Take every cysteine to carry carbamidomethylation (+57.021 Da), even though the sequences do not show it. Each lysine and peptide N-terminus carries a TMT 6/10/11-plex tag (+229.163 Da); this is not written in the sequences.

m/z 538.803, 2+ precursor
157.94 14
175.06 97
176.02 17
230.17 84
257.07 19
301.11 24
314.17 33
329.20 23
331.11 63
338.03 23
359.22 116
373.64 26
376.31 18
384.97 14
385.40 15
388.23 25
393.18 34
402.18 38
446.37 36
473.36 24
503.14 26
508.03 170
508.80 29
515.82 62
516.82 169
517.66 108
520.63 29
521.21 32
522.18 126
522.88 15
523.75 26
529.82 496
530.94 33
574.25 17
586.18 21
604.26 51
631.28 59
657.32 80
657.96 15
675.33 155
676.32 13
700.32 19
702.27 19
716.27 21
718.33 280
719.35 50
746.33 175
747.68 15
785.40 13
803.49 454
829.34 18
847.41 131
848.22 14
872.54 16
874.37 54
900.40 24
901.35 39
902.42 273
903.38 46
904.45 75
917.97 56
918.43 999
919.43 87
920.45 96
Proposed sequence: ESGTAAGVR - 0.99
PTMs: only the fixed ones
Chemical formula: C41[13C]4H78N13[15N]O16
Theoretical neutral mass: 1075.5825 Da
Bond coverage: 8 of 8
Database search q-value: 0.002
From protein: Alanine--tRNA ligase (alaS, Q8X3W8)
Observed mass: 1075.591 Da
Peptide ends: one end was not made by the enzyme
What each peak is:
175.06	y1
314.17	y3-NH3
359.22	b1
402.18	y4
473.36	y5
503.14	b3
529.82	precursor-H2O++
586.18	b4-H2O
604.26	b4
631.28	y7
657.32	b5-H2O
675.33	b5
676.32	b5 isotope
718.33	y8
719.35	y8 isotope
746.33	b6
785.40	b7-H2O
803.49	b7
902.42	b8
903.38	b8 isotope

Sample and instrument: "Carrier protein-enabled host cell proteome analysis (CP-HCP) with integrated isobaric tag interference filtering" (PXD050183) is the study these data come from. The sample originates from Escherichia coli. Sample conditions: strain: DH5-alpha; material: cell lysate digest; medium: LB broth. The peptides result from digestion with trypsin. Spectra from Orbitrap Fusion, fragmentation method CID. Low-resolution MS/MS; allow 0.5 m/z on fragment masses.